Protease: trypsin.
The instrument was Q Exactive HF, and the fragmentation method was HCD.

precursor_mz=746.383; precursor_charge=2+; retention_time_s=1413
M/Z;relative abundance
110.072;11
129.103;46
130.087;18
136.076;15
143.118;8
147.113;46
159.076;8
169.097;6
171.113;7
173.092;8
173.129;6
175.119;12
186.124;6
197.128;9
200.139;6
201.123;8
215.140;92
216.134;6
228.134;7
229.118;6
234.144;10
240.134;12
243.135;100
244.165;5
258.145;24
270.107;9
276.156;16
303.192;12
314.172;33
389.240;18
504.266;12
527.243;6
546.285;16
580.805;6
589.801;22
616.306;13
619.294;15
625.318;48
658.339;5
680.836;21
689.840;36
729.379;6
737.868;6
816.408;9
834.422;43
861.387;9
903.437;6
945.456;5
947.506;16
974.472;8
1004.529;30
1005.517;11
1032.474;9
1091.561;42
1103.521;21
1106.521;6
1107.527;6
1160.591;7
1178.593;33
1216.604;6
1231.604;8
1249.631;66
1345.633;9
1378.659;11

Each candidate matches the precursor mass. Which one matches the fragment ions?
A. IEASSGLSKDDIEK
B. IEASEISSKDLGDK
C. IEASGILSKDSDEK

Candidate A, IEASSGLSKDDIEK. The b and y ion matches total 20 for A, 12 for B and 14 for C.

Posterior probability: 0.99
Fragment assignments: 243.135 = b2+, 215.140 = a2+, 1249.631 = y12+, 625.318 = y12++, 129.103 = y1-H2O+, 147.113 = y1+, 834.422 = y7+, 1091.561 = y10+, 689.840 = y13++, 314.172 = b3+, 1178.593 = y11+, 1004.529 = y9+, 258.145 = y2-H2O+, 589.801 = y11++, 680.836 = y13-H2O++, 1103.521 = b11+, 130.087 = y1-NH3+, 389.240 = y3+, 276.156 = y2+, 546.285 = y10++, 947.506 = y8+, 619.294 = y5+, 504.266 = y4+, 816.408 = y7-H2O+, 159.076 = internal-AS, 201.123 = internal-LS, 143.118 = internal-GL-CO, 171.113 = internal-GL, 1160.591 = y11-H2O+, 229.118 = internal-DI, 216.134 = internal-SK, 729.379 = y6-H2O+, 1216.604 = b12+, 527.243 = b6-H2O+, 173.129 = internal-LS-CO, 737.868 = precursor-NH3++, 658.339 = b7+